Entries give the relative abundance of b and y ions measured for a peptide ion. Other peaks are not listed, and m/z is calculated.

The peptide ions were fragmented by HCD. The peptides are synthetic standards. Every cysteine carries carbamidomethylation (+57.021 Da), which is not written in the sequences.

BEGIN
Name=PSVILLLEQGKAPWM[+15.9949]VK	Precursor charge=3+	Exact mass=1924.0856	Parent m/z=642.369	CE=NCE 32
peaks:
147.1128 29% <y1>
185.0921 77% <b2>
246.1812 16% <y2>
284.1605 74% <b3>
393.2166 11% <y3>
397.2445 41% <b4>
466.7548 3% <y8++>
510.3286 27% <b5>
530.7841 13% <y9++>
579.2960 4% <y4>
595.3054 14% <y10++>
623.4127 27% <b6>
651.8474 36% <y11++>
676.3487 71% <y5>
708.3894 66% <y12++>
736.4968 4% <b7>
747.3858 47% <y6>
764.9315 100% <y13++>
821.4734 63% <y14++>
871.0077 46% <y15++>
875.4808 14% <y7>
914.5237 56% <y16++>
932.5023 39% <y8>
1060.5608 16% <y9>
1189.6034 20% <y10>
1302.6875 14% <y11>
1415.7715 4% <y12>
END

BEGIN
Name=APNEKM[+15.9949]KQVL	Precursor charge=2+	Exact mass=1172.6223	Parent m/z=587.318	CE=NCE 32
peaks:
132.1019 10% <y1>
169.0972 30% <b2>
231.1703 26% <y2>
283.1401 8% <b3>
359.2289 4% <y3>
408.2076 12% <b7++>
412.1827 20% <b4>
446.2520 5% <y7++>
472.2369 84% <b8++>
487.3239 7% <y4>
503.2735 17% <y8++>
521.7711 100% <b9++>
540.2776 12% <b5>
551.7999 71% <y9++>
634.3593 10% <y5>
687.3130 7% <b6>
762.4542 16% <y6>
815.4080 23% <b7>
891.4968 14% <y7>
943.4666 12% <b8>
1005.5397 20% <y8>
END

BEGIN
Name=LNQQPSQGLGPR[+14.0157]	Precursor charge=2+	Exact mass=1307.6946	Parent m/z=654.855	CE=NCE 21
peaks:
228.1343 5% <b2>
286.1874 2% <y2>
343.2088 10% <y3>
356.1928 15% <b3>
413.2325 4% <y8++>
477.2618 2% <y9++>
484.2514 43% <b4>
513.3143 10% <y5>
541.2911 26% <y10++>
598.3126 8% <y11++>
641.3729 3% <y6>
668.3362 2% <b6>
728.4050 3% <y7>
796.3948 4% <b7>
825.4577 100% <y8>
853.4163 1% <b8>
953.5163 13% <y9>
966.5003 4% <b9>
1023.5218 1% <b10>
1081.5748 3% <y10>
END

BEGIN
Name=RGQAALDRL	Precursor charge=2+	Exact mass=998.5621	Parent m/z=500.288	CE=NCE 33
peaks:
132.1019 7% <y1>
214.1299 3% <b2>
288.2030 71% <y2>
342.1884 7% <b3>
403.2299 4% <y3>
413.2256 15% <b4>
434.7410 34% <b8++>
484.2627 35% <b5>
516.3140 5% <y4>
587.3511 5% <y5>
597.3467 30% <b6>
658.3882 11% <y6>
712.3737 100% <b7>
786.4468 11% <y7>
843.4683 30% <y8>
END

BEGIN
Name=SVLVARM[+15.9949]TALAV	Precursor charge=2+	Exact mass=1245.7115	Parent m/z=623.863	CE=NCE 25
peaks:
118.0863 16% <y1>
187.1077 28% <b2>
189.1234 91% <y2>
300.1918 30% <b3>
302.2074 17% <y3>
373.2445 3% <y4>
387.2206 1% <b7++>
399.2602 11% <b4>
437.7444 20% <b8++>
470.2973 3% <b5>
473.2629 84% <b9++>
474.2708 2% <y9++>
529.8050 76% <b10++>
530.8128 6% <y10++>
565.3235 32% <b11++>
626.3984 3% <b6>
773.4338 4% <b7>
777.4287 7% <y7>
848.4658 24% <y8>
874.4815 11% <b8>
945.5186 100% <b9>
947.5342 19% <y9>
1058.6027 92% <b10>
1060.6183 15% <y10>
1129.6398 18% <b11>
END

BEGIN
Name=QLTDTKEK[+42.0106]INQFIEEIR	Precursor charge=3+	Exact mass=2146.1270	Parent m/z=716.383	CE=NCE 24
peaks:
175.1190 4% <y1>
242.1499 14% <b2>
288.2030 11% <y2>
417.2456 6% <y3>
493.7613 3% <b8++>
524.7747 9% <y8++>
546.2882 26% <y4>
550.3033 2% <b9++>
607.3248 2% <b10++>
659.3723 44% <y5>
671.3541 4% <b11++>
744.8883 3% <b12++>
794.9383 7% <y12++>
806.4407 42% <y6>
816.4098 8% <b7>
845.4622 21% <y13++>
902.9756 20% <y14++>
934.4993 20% <y7>
953.4995 100% <y15++>
1010.0415 8% <y16++>
1048.5422 23% <y8>
1161.6262 3% <y9>
END